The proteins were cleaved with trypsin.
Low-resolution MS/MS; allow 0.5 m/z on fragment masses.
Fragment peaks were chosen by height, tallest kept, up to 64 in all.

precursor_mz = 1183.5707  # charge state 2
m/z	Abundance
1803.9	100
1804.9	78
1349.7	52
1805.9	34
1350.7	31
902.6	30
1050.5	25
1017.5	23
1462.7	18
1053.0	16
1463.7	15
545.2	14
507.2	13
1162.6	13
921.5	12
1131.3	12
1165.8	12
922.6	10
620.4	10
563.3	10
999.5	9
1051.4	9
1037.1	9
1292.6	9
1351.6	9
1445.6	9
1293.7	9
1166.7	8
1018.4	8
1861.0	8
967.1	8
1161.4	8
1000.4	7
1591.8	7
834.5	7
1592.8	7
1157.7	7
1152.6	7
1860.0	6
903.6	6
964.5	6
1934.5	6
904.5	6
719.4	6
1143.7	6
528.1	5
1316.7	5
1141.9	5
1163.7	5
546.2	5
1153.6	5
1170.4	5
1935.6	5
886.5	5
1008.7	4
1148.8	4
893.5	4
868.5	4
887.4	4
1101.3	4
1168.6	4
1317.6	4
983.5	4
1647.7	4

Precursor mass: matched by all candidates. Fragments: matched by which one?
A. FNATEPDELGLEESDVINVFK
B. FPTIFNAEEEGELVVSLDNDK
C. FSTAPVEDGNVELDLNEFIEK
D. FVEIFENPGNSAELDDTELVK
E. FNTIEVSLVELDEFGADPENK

A - FNATEPDELGLEESDVINVFK. Count of matched b and y ions: 21 for A, 2 for B, 3 for C, 0 for D and 3 for E.

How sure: almost certain, 99%
Identified fragments:
| m/z | ion |
|---|---|
| 507.2 | y4 |
| 545.2 | b5-H2O |
| 563.3 | b5 |
| 620.4 | y5 |
| 719.4 | y6 |
| 834.5 | y7 |
| 893.5 | y16-H2O^2+ |
| 902.6 | y16^2+ |
| 921.5 | y8 |
| 967.1 | y17^2+ |
| 999.5 | b9-H2O |
| 1017.5 | b9 or y18^2+ |
| 1050.5 | y9 |
| 1051.4 | y9 isotope |
| 1053.0 | y19^2+ |
| 1161.4 | y10-H2O |
| 1162.6 | y10-NH3 |
| 1163.7 | y10-NH3 isotope |
| 1170.4 | b11-NH3 |
| 1292.6 | y11 |
| 1293.7 | y11 isotope |
| 1316.7 | b12 |
| 1317.6 | b12 isotope |
| 1349.7 | y12 |
| 1350.7 | y12 isotope |
| 1445.6 | b13 |
| 1462.7 | y13 |
| 1463.7 | y13 isotope |
| 1591.8 | y14 |
| 1592.8 | y14 isotope |
| 1647.7 | b15 |
| 1803.9 | y16 |
| 1804.9 | y16 isotope |
| 1860.0 | b17 |
| 1861.0 | b17 isotope |